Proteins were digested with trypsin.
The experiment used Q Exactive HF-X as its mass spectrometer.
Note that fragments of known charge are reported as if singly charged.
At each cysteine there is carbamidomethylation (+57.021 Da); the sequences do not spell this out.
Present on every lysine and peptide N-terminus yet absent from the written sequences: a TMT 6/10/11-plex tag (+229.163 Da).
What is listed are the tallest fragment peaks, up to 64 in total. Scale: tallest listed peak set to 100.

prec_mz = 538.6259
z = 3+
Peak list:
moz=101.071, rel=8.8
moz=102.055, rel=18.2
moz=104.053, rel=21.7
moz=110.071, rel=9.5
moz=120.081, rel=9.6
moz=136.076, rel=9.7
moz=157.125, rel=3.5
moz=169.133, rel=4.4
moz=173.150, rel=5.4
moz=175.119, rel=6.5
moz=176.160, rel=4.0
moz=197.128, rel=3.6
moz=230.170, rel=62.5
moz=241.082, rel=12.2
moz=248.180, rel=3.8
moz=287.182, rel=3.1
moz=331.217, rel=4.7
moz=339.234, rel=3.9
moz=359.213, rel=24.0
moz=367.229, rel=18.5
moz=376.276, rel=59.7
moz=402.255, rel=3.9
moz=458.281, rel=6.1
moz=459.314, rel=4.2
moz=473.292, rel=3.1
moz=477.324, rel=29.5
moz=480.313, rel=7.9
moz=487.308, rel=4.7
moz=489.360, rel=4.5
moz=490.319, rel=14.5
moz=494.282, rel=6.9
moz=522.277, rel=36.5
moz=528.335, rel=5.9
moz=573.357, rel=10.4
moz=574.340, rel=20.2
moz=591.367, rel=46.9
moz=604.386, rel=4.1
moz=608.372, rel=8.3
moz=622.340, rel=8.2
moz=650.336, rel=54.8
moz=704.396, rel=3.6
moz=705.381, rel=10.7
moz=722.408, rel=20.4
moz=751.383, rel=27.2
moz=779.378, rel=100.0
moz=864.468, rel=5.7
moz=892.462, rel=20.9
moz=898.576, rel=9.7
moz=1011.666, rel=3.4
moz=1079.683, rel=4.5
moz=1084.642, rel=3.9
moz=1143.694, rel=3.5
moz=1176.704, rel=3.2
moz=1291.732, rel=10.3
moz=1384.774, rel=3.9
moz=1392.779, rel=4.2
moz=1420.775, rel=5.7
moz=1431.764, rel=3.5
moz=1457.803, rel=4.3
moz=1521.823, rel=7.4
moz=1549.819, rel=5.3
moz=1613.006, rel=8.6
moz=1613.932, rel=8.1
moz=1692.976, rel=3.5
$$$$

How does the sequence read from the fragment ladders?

Taking the precursor at m/z 538.6259 with its charge of 3+, we get a neutral mass of 1612.856 Da.

Beginning at water plus a proton (19.018), read the y ions from the C-terminus:
y1 376.276: +357.258 = K(+229.16)
y2 477.324: +101.048 = T
y3 591.367: +114.043 = N
y4 722.408: +131.041 = M
Remainder from the last y ion to MH+: 891.46 = a gap (residues unknown)

b series, reading in from the N-terminus, initial value a proton (1.007):
b1 359.213: +358.206 = E with the terminal +229.16
b2 522.277: +163.064 = Y
b3 650.336: +128.059 = Q
b4 779.378: +129.042 = E
b5 892.462: +113.084 = L/I

The matched sequence, EYQELMNTK, has a theoretical mass of 1612.854 Da. Note that the steps do not separate L from I.

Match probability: 0.99
Assignments: 376.28: y1, 477.32: y2, 591.37: y3, 722.41: y4, 359.21: b1, 522.28: b2, 650.34: b3, 779.38: b4, 892.46: b5, 459.31: y2-H2O, 573.36: y3-H2O, 574.34: y3-NH3, 287.18: y3-H2O²⁺, 704.40: y4-H2O, 705.38: y4-NH3, 331.22: a1, 494.28: a2, 622.34: a3, 751.38: a4, 864.47: a5, 101.07: Imm-Q, 102.06: Imm-E, 104.05: Imm-M, 136.08: Imm-Y, 230.17: cleaved tag